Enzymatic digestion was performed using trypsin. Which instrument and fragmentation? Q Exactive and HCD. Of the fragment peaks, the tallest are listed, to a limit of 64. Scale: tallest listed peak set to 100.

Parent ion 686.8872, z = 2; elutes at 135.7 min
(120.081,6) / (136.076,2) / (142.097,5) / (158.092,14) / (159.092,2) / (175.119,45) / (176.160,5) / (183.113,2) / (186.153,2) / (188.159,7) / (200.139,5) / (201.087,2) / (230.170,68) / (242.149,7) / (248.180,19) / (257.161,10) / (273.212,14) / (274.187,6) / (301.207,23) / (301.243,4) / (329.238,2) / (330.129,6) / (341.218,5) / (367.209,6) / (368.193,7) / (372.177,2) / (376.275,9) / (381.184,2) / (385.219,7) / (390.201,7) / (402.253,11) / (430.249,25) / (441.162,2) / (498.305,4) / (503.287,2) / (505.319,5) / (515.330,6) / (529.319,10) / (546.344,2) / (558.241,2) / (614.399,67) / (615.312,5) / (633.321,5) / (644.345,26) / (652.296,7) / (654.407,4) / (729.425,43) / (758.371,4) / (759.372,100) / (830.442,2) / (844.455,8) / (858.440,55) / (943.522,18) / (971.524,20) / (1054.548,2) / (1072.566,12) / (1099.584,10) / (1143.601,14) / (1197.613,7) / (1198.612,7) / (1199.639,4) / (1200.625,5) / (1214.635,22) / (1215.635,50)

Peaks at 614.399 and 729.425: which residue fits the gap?
Observed 115.026, residue mass 115.027, matched to aspartate (D).

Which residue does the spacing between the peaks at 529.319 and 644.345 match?
Subtraction gives 115.026, which matches the residue mass of aspartate (D) (115.027).

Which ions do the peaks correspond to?
175.119 (y1 +R), 274.187 (y2 +V), 515.330 (y4 +IQ), 614.399 (y5 +V), 729.425 (y6 +D), 844.455 (y7 +D), 943.522 (y8 +V), 1072.566 (y9 +E), 301.207 (b1 +[TMT6plex]-A), 430.249 (b2 +E), 529.319 (b3 +V), 644.345 (b4 +D), 759.372 (b5 +D), 858.440 (b6 +V), 971.524 (b7 +I), 1099.584 (b8 +Q), 158.092 (y1-NH3), 257.161 (y2-NH3), 385.219 (y3-NH3), 498.305 (y4-NH3), 1054.548 (y9-H2O), 273.212 (a1), 830.442 (a6), 242.149 (IQ internal), 330.129 (VDD internal), 341.218 (VIQ internal), 230.170 (intact tag)

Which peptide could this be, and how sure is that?
[TMT6plex]-AEVDDVIQVR (near certain, 99%)